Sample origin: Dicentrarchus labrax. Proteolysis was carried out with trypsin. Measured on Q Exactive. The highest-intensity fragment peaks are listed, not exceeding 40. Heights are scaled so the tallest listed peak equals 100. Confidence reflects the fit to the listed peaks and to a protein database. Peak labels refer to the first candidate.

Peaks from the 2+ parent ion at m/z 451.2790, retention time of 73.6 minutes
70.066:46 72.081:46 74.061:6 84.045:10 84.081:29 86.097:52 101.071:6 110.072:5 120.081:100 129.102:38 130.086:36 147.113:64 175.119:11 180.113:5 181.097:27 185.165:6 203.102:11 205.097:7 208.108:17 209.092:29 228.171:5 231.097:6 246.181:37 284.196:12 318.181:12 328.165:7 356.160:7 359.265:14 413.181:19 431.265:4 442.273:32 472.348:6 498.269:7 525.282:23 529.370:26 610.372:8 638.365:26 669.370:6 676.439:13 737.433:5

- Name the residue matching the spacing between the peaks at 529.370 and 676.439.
  The gap equals 147.069 and corresponds to phenylalanine (F), which has a residue mass of 147.068.

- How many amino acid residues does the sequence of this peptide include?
  Its length is 8 residues.

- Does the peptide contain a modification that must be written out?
  No modifications to list.

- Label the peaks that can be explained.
  147.113: y1 +K
246.181: y2 +V
359.265: y3 +I
472.348: y4 +L
529.370: y5 +G
676.439: y6 +F
129.102: y1-H2O
130.086: y1-NH3
228.171: y2-H2O
208.108: b2-H2O
209.092: b2-NH3
356.160: b3-NH3
413.181: b4-NH3
525.282: b5-H2O
638.365: b6-H2O
737.433: b7-H2O
101.071: a1
442.273: p-H2O 2+
205.097: int(FG)
284.196: int(GLI)
318.181: int(FGL)
431.265: int(FGLI)
70.066: immonium P
72.081: immonium V
84.045: immonium Q-NH3
84.081: immonium K-NH3
86.097: immonium L/I
120.081: immonium F

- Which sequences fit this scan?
  QPFGLIVK
Match probability: 0.99

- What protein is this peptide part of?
  Alpha glucosidase 2 (gaa2, A0A8C4NY26), residues 251 to 258.